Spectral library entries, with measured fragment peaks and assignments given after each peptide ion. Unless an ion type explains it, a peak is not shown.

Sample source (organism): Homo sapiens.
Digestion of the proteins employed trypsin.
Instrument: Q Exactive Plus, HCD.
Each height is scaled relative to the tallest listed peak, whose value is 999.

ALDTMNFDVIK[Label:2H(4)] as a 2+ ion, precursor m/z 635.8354
133.127 (I=42) <y(1)-H2O+>
134.112 (I=50) <y(1)-NH3+>
151.138 (I=107) <y(1)+>
157.134 (I=999) <a(2)+>
167.118 (I=19) <b(2)-H2O+>
185.129 (I=319) <b(2)+>
189.086 (I=44) <internal-DT-CO>
199.072 (I=24) <internal-DT-H2O>
201.124 (I=37) <internal-LD-CO>
205.100 (I=28) <internal-TM-CO>
217.082 (I=87) <internal-DT>
229.119 (I=47) <internal-LD>
233.096 (I=18) <internal-TM>
234.124 (I=17) <internal-NF-CO>
235.108 (I=16) <internal-FD-CO>
246.091 (I=24) <internal-MN>
262.118 (I=50) <internal-NF>
263.104 (I=15) <internal-FD>
264.222 (I=67) <y(2)+>
300.157 (I=100) <b(3)+>
330.114 (I=29) <internal-DTM-H2O>
330.167 (I=20) <internal-LDT>
347.140 (I=20) <internal-TMN>
348.125 (I=19) <internal-DTM>
362.172 (I=22) <internal-FDV>
363.290 (I=68) <y(3)+>
377.144 (I=75) <internal-NFD>
383.195 (I=21) <b(4)-H2O+>
401.203 (I=36) <b(4)+>
462.168 (I=32) <internal-DTMN>
476.214 (I=61) <internal-NFDV>
478.318 (I=62) <y(4)+>
494.208 (I=21) <internal-TMNF>
508.185 (I=47) <internal-MNFD>
534.772 (I=16) <y(9)-H2O++>
625.388 (I=83) <y(5)+>
739.430 (I=160) <y(6)+>
870.474 (I=159) <y(7)+>
971.518 (I=140) <y(8)+>
1068.536 (I=60) <y(9)-H2O+>
1086.547 (I=364) <y(9)+>
Posterior probability: 99%

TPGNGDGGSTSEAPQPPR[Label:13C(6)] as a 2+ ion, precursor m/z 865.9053
171.113 (I=377) <a(2)+>
181.140 (I=160) <y(1)+>
199.107 (I=265) <b(2)+>
238.118 (I=93) <b(3)-H2O+>
256.131 (I=73) <b(3)+>
278.192 (I=130) <y(2)+>
358.219 (I=108) <y(3)-NH3+>
370.173 (I=168) <b(4)+>
375.245 (I=904) <y(3)+>
441.175 (I=210) <internal-PGNGD>
542.220 (I=242) <b(6)+>
600.362 (I=846) <y(5)+>
671.400 (I=459) <y(6)+>
800.439 (I=212) <y(7)+>
806.375 (I=153) <y(17)-H2O++>
806.881 (I=274) <y(17)-H2O++ M+1>
815.384 (I=999) <y(17)++>
856.901 (I=247) <precursor-H2O++>
857.397 (I=467) <precursor-NH3++>
887.474 (I=331) <y(8)+>
988.517 (I=420) <y(9)+>
1060.419 (I=69) <b(12)+>
1075.551 (I=386) <y(10)+>
1131.459 (I=110) <b(13)+>
1189.592 (I=790) <y(12)+>
1304.633 (I=239) <y(13)+>
1356.573 (I=132) <b(15)+>
1361.641 (I=542) <y(14)+>
1475.692 (I=135) <y(15)+>
1532.706 (I=421) <y(16)+>
Posterior probability: 99%